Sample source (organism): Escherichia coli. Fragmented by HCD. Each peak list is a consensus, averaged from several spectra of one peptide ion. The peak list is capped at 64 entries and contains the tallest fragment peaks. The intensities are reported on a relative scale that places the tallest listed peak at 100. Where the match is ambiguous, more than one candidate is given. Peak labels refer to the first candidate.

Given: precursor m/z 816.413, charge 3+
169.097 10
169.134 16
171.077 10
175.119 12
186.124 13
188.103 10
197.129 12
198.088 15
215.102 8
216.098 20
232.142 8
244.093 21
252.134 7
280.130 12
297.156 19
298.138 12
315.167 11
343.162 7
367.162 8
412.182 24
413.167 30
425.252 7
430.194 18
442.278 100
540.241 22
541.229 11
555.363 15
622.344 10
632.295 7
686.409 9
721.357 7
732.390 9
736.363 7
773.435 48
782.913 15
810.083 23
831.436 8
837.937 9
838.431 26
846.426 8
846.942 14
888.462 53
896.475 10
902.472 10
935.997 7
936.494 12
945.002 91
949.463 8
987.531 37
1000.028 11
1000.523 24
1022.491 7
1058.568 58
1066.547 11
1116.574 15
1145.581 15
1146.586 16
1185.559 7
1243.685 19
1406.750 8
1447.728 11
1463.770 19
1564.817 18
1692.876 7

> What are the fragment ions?
175.119 [y1 +R], 232.142 [y2 +G], 442.278 [y4 +PI], 555.363 [y5 +I], 686.409 [y6 +M], 773.435 [y7 +S], 888.462 [y8 +D], 987.531 [y9 +V], 1058.568 [y10 +A], 1116.574 [y20++], 216.098 [b2 +QS], 315.167 [b3 +V], 430.194 [b4 +D], 425.252 [y4-NH3], 1447.728 [y13-NH3], 838.431 [y15-H2O++], 936.494 [y17-H2O++], 1000.523 [y18-H2O++], 198.088 [b2-H2O], 297.156 [b3-H2O], 298.138 [b3-NH3], 412.182 [b4-H2O], 413.167 [b4-NH3], 540.241 [b5-H2O], 541.229 [b5-NH3], 736.363 [b7-H2O], 1022.491 [b10-H2O], 1185.559 [b11-H2O], 188.103 [a2], 169.134 [internal PV-CO], 197.129 [internal PV], 215.102 [internal VD], 244.093 [internal DQ], 343.162 [internal VDQ]

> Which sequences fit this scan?
1) QSVDQPVQTGYK[Carboxymethyl]AVDSMIPIGR: 99%

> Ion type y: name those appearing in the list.
y1, y2, y4, y5, y6, y7, y8, y9, y10 and y20.

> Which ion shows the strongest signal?
mz=442.278; ion=y4; description=the last 4 residues (PIGR), charge 1+

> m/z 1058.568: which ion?
At m/z 1058.568 the ion is y10, which denotes the last 10 residues (AVDSMIPIGR), charge 1+.

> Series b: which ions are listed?
b2, b3 and b4.